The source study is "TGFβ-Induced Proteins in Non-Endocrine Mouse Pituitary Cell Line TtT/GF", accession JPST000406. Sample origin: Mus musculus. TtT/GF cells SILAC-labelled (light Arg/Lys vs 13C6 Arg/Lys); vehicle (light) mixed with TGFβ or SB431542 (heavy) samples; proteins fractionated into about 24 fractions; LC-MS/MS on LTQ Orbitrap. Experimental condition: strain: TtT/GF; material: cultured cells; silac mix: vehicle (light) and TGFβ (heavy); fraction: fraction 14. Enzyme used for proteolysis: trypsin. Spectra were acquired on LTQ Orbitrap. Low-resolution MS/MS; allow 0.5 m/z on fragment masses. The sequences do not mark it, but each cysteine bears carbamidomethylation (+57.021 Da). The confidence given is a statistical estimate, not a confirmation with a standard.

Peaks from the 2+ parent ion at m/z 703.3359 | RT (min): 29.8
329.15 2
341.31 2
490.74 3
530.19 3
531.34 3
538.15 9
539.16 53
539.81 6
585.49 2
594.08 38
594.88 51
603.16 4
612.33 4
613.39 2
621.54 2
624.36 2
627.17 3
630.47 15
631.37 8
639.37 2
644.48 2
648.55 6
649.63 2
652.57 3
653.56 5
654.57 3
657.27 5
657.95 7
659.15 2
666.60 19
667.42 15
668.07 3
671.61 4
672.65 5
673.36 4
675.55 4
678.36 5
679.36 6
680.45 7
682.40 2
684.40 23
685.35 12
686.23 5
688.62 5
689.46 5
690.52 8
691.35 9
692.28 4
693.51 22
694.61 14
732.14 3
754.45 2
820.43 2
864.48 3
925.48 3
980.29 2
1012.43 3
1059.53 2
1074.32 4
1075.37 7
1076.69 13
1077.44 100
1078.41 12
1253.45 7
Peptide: SLQPCECHQIK(+6.02) [0.99]
Calculated mass: 1404.6585 Da; Mass error: -0.9 ppm; Bonds covered: 6 of 10; Organism: Mus musculus
Peaks accounted for: b3 at 329.15, y7++ at 490.74, y8++ at 539.16, y5-H2O at 673.36, y5 at 691.35, y5 isotope at 692.28, y6 at 820.43, y7 at 980.29, b8 at 1012.43, y8-H2O at 1059.53, y8 at 1077.44, y8 isotope at 1078.41, b10 at 1253.45